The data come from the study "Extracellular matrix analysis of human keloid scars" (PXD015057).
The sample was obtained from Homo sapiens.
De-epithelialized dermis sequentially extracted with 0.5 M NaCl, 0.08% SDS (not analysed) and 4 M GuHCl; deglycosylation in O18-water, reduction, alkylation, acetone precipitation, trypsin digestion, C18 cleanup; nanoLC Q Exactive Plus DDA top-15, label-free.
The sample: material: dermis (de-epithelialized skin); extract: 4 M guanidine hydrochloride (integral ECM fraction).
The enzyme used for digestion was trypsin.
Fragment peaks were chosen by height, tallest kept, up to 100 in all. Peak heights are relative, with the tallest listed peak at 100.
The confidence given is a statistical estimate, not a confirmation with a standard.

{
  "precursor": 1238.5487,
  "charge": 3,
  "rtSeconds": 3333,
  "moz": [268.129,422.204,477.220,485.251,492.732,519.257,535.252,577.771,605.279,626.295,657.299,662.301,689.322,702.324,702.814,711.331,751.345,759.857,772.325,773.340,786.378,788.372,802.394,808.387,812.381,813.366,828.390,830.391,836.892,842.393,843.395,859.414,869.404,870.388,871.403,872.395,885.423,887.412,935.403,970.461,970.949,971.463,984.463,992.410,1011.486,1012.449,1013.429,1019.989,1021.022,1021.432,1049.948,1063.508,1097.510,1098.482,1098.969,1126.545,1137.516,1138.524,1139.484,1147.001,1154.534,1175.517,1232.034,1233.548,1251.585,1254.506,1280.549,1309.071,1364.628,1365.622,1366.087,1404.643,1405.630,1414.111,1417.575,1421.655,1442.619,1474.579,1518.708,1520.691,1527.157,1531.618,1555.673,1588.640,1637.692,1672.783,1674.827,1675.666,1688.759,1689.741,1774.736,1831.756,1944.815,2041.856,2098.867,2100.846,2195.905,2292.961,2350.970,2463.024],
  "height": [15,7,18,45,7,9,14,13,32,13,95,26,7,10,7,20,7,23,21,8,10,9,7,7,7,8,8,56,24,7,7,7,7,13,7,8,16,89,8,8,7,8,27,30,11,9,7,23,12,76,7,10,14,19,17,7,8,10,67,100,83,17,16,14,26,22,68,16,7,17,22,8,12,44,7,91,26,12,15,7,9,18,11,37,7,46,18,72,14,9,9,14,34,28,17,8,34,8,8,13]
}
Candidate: GPQGHQGPAGPP(+15.99)GPP(+15.99)GPPGPP(+15.99)GVSGGGYDFGYDGDFYR
ID confidence: 0.90
Not ruled out: -
Elemental formula: C166H225N45O54
Calculated mass: 3712.6244 Da
Share of listed intensity explained: 87%
Protein match: Collagen alpha-2(I) chain (COL1A2, P08123)
Position in protein: 1081-1118
Species: Homo sapiens
Marked peaks: 268.13 [internal-GPP(+15.99)] | 422.20 [internal-P(+15.99)GPPG] | 477.22 [b5] | 485.25 [y3] | 492.73 [b11++] | 519.26 [internal-PP(+15.99)GPPG] | 535.25 [internal-PP(+15.99)GPP(+15.99)G] | 577.77 [b13++] | 605.28 [b6] | 626.30 [b14++] | 657.30 [y5] | 662.30 [b7] | 702.32 [b16-H2O++] | 702.81 [b16-NH3++] | 711.33 [b16++] | 751.35 [b17-NH3++] | 759.86 [b17++] | 772.33 [y6] | 802.39 [a9] | 808.39 [b18++] | 812.38 [b9-H2O] | 813.37 [b9-NH3] | 828.39 [b19-NH3++] | 830.39 [b9] | 836.89 [b19++] | 859.41 [a10] | 869.40 [b10-H2O] | 870.39 [b10-NH3] | 885.42 [b20++] | 887.41 [b10] | 935.40 [y7] | 970.46 [b22++] | 984.46 [b11] | 992.41 [y8] | 1011.49 [b23-NH3++] | 1019.99 [b23++] | 1021.43 [y19++] | 1049.95 [y20++] | 1063.51 [b24++] | 1097.51 [b12] | 1098.48 [y21++] | 1126.55 [a13] | 1137.52 [b13-NH3] | 1138.52 [b13-NH3 iso1] | 1139.48 [y9] | 1147.00 [y22++] | 1154.53 [b13] | 1175.52 [y23++] | 1232.03 [y24++] | 1251.59 [b14] | 1254.51 [y10] | 1280.55 [y25++] | 1309.07 [y26++] | 1364.63 [b15] | 1404.64 [b16-NH3] | 1414.11 [y28++] | 1417.58 [y11] | 1421.66 [b16] | 1442.62 [y29++] | 1474.58 [y12] | 1518.71 [b17] | 1531.62 [y13] | 1588.64 [y14] | 1672.78 [b19] | 1675.67 [y15] | 1774.74 [y16] | 1831.76 [y17] | 1944.82 [y18] | 2041.86 [y19] | 2098.87 [y20] | 2195.91 [y21] | 2292.96 [y22] | 2463.02 [y24]